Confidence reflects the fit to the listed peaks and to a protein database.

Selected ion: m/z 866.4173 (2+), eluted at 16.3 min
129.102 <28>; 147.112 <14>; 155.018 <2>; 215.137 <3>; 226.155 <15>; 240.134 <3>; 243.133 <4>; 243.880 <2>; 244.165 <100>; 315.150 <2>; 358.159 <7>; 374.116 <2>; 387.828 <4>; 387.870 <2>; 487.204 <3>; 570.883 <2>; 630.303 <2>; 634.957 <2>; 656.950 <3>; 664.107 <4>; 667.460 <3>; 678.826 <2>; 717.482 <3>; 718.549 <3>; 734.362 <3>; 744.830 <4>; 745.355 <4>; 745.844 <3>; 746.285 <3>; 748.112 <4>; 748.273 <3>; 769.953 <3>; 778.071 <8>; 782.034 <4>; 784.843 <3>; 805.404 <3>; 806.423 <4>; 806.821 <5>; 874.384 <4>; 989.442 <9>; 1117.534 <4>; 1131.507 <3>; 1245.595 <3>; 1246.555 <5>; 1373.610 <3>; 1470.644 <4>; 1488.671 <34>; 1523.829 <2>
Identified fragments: no ion series assigned
Proposed peptides: unassigned

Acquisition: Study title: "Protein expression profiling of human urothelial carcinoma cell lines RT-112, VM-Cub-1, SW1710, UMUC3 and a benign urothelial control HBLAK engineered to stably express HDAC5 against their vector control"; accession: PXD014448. Organism of origin: Homo sapiens. Proteins were cut into peptides with trypsin. Run on Q Exactive, fragmented with HCD.